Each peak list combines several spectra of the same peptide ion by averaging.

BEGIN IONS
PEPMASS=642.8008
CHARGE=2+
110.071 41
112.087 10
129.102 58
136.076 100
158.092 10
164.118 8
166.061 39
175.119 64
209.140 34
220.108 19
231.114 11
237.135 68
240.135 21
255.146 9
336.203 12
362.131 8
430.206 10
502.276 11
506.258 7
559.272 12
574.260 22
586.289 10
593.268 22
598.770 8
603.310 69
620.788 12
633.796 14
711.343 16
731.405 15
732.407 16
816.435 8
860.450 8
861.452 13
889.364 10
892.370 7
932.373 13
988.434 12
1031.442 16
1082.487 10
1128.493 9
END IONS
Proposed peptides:
1. VHVTDYTNASR plus a sodium ion in place of a proton (+21.982 Da), site not determined: secure, 99%
Species: Escherichia coli
Matched peaks: 110.071 = imm. H | 112.087 = imm. R-NH3 | 136.076 = imm. Y | 158.092 = y(1)-NH3 | 175.119 = y(1) | 209.140 = a(2) | 237.135 = b(2) | 336.203 = b(3) | 430.206 = y(4)-NH3 | 574.260 = b(5) | 593.268 = y(10)++ | 633.796 = precursor-H2O++ | 711.343 = y(6) | 932.373 = y(8)-NH3 | 1031.442 = y(9)-NH3

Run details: Species: Escherichia coli. Spectra were acquired by HCD fragmentation.